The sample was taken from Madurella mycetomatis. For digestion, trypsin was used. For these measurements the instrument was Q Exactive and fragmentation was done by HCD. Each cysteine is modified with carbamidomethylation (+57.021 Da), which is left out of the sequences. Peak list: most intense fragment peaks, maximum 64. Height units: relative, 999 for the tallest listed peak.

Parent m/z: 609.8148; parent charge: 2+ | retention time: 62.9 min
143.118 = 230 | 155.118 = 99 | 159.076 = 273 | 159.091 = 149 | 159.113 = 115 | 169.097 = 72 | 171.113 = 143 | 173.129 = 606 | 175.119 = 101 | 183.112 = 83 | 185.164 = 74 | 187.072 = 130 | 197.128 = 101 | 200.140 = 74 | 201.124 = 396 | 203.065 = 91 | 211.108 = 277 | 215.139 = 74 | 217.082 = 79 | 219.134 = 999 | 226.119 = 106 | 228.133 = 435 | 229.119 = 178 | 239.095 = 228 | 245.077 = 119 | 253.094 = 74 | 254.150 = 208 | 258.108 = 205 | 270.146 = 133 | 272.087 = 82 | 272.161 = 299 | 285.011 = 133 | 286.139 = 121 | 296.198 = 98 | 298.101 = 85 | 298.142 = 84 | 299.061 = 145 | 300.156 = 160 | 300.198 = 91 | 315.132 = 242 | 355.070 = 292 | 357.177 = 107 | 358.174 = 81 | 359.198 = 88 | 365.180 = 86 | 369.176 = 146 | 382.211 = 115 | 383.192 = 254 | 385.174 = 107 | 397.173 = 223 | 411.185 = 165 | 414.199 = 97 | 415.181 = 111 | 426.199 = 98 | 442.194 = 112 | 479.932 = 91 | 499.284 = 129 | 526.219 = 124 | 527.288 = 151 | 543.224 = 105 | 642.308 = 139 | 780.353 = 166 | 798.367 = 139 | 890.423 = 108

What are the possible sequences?
VQEGIDSSLASL
P(correct): 0.99

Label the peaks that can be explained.
219.134 -> y2, 228.133 -> b2, 201.124 -> y2-H2O, 272.161 -> y3-H2O, 211.108 -> b2-NH3, 315.132 -> internal QEG, 397.173 -> b4-NH3, 300.156 -> internal EGI, 527.288 -> b5, 798.367 -> b8-H2O, 642.308 -> b6, 286.139 -> internal GID, 415.181 -> internal EGID, 357.177 -> b3, 414.199 -> b4, 200.140 -> a2

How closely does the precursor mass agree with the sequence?
Using the theoretical m/z of 609.8142, one obtains an error of +0.9 ppm.

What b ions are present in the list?
b2, b3, b4, b5 and b6.

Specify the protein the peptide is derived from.
Glycerol 2-dehydrogenase (NADP(+)) (MMYC01_204901, A0A175W6C4), residues 89 to 100.

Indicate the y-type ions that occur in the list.
y2.